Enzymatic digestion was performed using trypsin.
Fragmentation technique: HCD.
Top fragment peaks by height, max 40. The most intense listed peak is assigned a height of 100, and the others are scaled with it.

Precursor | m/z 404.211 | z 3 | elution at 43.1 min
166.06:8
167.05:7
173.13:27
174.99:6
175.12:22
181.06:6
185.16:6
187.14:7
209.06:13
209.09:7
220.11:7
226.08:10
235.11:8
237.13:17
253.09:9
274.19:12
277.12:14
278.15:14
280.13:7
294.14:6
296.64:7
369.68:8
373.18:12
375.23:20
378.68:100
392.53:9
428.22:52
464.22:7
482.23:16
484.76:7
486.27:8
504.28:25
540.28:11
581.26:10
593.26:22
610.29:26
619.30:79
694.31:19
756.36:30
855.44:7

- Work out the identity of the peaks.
  y1 +R 175.12
y2 +V 274.19
y3 +T 375.23
y4 +E 504.28
y5 +D 619.30
y6 +H 756.36
y6²⁺ 378.68
y7 +V 855.44
y7²⁺ 428.22
y8²⁺ +L 484.76
y4-H2O 486.27
y6-H2O²⁺ 369.68
y9-NH3²⁺ 540.28
b2-NH3 226.08
internal-VH 237.13
internal-HD 253.09

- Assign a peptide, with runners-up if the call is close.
  NQLVHDETVR 99%

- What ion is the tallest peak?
  The ion observed at m/z 378.68 is y6²⁺. It represents the last 6 residues (HDETVR), charge 2+.